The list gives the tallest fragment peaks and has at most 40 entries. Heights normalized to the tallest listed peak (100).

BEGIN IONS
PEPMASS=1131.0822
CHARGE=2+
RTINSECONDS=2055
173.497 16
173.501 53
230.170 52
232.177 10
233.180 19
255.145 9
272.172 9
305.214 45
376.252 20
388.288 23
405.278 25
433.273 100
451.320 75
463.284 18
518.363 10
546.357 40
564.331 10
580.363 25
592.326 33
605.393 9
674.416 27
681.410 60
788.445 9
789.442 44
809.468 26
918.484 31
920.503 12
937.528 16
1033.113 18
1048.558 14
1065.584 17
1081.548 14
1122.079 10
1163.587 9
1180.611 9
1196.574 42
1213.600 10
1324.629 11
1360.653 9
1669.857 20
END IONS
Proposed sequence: (+304.21)-QLQDEYDQQQTEK(+304.21) (prob. 0.99)
Calculated monoisotopic mass: 2260.1469 Da | Mass error: +1.3 ppm | Share of listed intensity explained: 66% | Protein match: Rabenosyn, RAB effector (Rbsn, D3ZL11) | Residues: 490-502 | Neutral mass: 2260.150 Da
Assignments:
* 305.214 = cleaved tag
* 405.278 = a1
* 433.273 = b1
* 451.320 = y1
* 518.363 = a2
* 546.357 = b2
* 580.363 = y2
* 674.416 = b3
* 681.410 = y3
* 789.442 = b4
* 809.468 = y4
* 918.484 = b5
* 920.503 = y5-NH3
* 937.528 = y5
* 1048.558 = y6-NH3
* 1065.584 = y6
* 1081.548 = b6
* 1122.079 = parent-H2O++
* 1163.587 = y7-NH3
* 1180.611 = y7
* 1196.574 = b7
* 1324.629 = b8

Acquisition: Sample origin: Rattus norvegicus. Experimental condition: material: whole brain. Proteins were subjected to digestion with trypsin. Fragmentation by HCD; spectra measured on Orbitrap Fusion.